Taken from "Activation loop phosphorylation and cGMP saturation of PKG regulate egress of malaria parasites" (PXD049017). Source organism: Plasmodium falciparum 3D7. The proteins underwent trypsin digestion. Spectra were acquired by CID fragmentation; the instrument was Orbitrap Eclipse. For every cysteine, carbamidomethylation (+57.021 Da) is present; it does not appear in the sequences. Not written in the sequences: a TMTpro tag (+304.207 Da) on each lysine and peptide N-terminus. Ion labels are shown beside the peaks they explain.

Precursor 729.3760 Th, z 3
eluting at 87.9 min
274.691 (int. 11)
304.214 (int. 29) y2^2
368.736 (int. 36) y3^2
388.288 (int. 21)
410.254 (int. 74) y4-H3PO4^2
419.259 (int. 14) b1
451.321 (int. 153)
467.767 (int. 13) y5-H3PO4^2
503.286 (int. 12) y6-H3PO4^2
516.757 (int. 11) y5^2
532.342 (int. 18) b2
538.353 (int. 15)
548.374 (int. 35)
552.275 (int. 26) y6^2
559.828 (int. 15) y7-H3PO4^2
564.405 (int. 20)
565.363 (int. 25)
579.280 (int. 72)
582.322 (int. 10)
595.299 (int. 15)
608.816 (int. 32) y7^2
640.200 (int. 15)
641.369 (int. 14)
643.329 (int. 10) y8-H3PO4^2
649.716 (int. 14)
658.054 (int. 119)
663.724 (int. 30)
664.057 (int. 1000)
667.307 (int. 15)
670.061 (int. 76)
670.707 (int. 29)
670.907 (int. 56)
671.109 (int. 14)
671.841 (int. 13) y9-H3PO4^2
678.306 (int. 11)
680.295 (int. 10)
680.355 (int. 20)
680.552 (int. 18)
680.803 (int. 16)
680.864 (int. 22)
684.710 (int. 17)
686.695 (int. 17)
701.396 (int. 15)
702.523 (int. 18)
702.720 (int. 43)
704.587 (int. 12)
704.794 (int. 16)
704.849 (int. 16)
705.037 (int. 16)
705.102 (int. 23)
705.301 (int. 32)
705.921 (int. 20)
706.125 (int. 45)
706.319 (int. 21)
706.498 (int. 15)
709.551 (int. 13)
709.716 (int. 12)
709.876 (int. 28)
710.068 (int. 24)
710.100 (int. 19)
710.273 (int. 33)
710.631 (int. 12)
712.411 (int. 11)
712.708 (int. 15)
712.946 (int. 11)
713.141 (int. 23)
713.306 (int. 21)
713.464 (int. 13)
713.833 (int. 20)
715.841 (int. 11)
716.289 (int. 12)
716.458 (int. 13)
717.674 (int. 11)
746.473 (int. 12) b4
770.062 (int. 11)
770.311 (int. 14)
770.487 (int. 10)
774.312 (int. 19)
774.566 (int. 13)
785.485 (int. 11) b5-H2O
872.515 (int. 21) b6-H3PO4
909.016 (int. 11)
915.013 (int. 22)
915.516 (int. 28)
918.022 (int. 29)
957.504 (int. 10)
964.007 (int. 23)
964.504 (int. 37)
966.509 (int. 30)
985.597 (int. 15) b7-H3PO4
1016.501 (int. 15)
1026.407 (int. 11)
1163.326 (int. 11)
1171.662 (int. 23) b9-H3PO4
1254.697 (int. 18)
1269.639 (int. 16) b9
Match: NITIGS[+79.9663]LADT[+79.9663]EKR (90%)
Molecular formula: C75[13C]14H156N20[15N]4O34P2
Theoretical neutral mass: 2185.1042 Da
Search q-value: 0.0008
Measured neutral mass: 2185.106 Da